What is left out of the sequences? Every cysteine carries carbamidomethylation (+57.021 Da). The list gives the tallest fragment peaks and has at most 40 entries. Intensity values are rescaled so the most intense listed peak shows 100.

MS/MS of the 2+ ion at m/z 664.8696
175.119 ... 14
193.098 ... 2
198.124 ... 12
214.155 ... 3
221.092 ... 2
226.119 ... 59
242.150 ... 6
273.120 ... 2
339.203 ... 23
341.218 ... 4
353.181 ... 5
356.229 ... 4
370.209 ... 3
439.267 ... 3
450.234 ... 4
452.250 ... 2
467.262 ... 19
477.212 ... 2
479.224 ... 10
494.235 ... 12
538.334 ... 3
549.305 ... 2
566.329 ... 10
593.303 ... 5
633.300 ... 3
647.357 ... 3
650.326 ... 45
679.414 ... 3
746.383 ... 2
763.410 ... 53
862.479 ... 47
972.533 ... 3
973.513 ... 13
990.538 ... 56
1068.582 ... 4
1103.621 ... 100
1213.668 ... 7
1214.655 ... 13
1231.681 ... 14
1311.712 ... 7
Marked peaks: y1+ +R (175.119), y4+ +GFD (494.235), y5+ +V (593.303), y6+ +G (650.326), y7+ +L (763.410), y8+ +V (862.479), y9+ +Q (990.538), y10+ +L (1103.621), y11+ +Q (1231.681), b2+ +PQ (226.119), b3+ +L (339.203), b4+ +Q (467.262), b5+ +V (566.329), b6+ +L (679.414), y2-NH3+ (273.120), y4-NH3+ (477.212), y6-NH3+ (633.300), y7-NH3+ (746.383), y9-H2O+ (972.533), y9-NH3+ (973.513), y11-H2O+ (1213.668), y11-NH3+ (1214.655), b4-NH3+ (450.234), b5-NH3+ (549.305), a2+ (198.124), a4+ (439.267), a5+ (538.334), internal QL-CO (214.155), internal QL (242.150), internal LQV (341.218), internal QLQ (370.209)
Assignment: PQLQVLGVGFDR
Chance of being right: 0.99
Mods: none; Calculated mass: 1327.7248 Da; Mass error: -0.1 ppm; Matched intensity: 93%; Bonds covered: 9 of 11; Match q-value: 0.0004; Neutral mass: 1327.725 Da; Specificity: one end was not made by the enzyme

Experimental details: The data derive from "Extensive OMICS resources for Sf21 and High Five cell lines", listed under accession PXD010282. The study's record names Spodoptera frugiperda and Trichoplusia ni. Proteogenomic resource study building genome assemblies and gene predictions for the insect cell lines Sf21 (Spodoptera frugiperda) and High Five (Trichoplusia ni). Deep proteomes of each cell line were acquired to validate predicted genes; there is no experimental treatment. Sample details: strain: High Five; material: cells; extract: tryptic peptides, high pH reversed-phase prefractionated; method: MaxQuant Andromeda peak list, HCD FTMS. Protease: trypsin. Multiply charged fragments may be listed at their singly charged m/z, since the data were charge-deconvoluted.